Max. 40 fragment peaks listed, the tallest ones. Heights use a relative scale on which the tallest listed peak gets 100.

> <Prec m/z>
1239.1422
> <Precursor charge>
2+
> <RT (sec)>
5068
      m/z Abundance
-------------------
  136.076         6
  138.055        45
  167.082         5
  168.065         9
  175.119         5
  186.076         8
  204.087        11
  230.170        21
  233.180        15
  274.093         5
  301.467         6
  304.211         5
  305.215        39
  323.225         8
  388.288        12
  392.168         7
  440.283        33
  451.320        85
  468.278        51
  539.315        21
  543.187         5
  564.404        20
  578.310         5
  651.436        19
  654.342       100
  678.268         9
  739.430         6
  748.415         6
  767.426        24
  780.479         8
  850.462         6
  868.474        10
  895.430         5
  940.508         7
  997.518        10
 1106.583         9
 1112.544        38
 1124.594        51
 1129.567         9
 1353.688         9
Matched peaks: 136.076 = Imm-Y | 305.215 = intact tag | 440.283 = a1 | 451.320 = y1 | 468.278 = b1 | 539.315 = b2 | 564.404 = y2 | 651.436 = y3 | 654.342 = b3 | 739.430 = a4 | 767.426 = b4 | 780.479 = y4 | 850.462 = b5-H2O | 868.474 = b5 | 940.508 = y5 | 997.518 = b6 | 1106.583 = y7-H2O | 1112.544 = b7 | 1124.594 = y7 | 1353.688 = b9
Sequences that fit: {"(tmtpro)-YADLTEDQLPSC(cam)ESLK(tmtpro)": 0.99}
Modifications: a TMTpro tag on the N-terminus, carbamidomethylation on C12 and a TMTpro tag on K16; Monoisotopic mass: 2476.2653 Da; Precursor error: +1.9 ppm; Explained intensity: 73%; Backbone bonds with an ion: 13 of 15; Neutral mass: 2476.270 Da; Order not shown by the fragments: Q8-L9, P10-S11

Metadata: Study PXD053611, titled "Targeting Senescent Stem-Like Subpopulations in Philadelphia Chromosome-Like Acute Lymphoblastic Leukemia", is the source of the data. Species of origin: Mus musculus. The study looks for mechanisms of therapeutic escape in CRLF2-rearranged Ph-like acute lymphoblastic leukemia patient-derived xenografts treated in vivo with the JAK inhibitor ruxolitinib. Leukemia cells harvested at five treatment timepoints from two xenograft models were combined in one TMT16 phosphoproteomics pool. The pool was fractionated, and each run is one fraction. The digestion used trypsin. Note that the data were acquired on Q Exactive HF with HCD fragmentation.